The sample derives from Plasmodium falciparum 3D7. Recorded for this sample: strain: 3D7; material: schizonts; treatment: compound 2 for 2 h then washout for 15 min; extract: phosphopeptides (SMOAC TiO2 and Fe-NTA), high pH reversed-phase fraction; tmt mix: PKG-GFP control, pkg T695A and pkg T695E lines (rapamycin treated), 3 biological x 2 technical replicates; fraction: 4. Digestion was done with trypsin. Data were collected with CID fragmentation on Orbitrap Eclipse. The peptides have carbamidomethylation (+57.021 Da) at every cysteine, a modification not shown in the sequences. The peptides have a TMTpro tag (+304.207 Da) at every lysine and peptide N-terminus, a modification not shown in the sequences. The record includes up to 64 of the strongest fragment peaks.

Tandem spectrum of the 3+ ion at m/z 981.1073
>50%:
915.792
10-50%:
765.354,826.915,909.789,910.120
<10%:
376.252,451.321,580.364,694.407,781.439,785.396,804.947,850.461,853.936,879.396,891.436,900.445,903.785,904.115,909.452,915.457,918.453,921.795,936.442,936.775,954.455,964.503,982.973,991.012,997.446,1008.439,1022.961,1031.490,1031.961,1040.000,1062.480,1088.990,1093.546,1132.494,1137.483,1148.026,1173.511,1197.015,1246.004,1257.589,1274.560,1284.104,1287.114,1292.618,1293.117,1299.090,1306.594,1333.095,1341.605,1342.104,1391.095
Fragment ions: b9-H3PO4(2+) (826.92) | b4 (765.35) | b10-H3PO4(2+) (891.44) | b8(2+) (785.40) | y12-H3PO4(2+) (1040.00) | y4 (781.44) | b7 (1137.48) | y11(2+) (1031.96) | y5-H3PO4 (850.46) | y12(2+) (1088.99) | b15-H3PO4(2+) (1197.02) | y6-H3PO4 (964.50) | y1 (451.32) | b6 (1008.44) | y9-H3PO4(2+) (853.94) | y7-H3PO4 (1093.55) | b11(2+) (997.45) | y7-H2O (1173.51) | y8-H3PO4 (1274.56) | b5 (879.40) | b15(2+) (1246.00) | y6 (1062.48) | y3 (694.41) | y11-H3PO4(2+) (982.97) | y2 (580.36) | b14-H3PO4(2+) (1132.49) | b1 (376.25) | y11-H2O(2+) (1022.96) | y10-H3PO4(2+) (918.45)
Possible peptides:
  ACNDNEEKT(+79.97)ENS(+79.97)SNEK (0.95)
Modifications: phosphorylation on T9 and phosphorylation on S12 | Chemical formula: C94[13C]21H190N26[15N]6O50P2S | Calculated mass: 2940.3031 Da | Explained intensity: 30% | Bond coverage: 12 of 15 | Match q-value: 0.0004 | Protein match: Proteasome activator complex subunit 4, putative (PF3D7_0812100, Q8IAV6) | Species: Plasmodium falciparum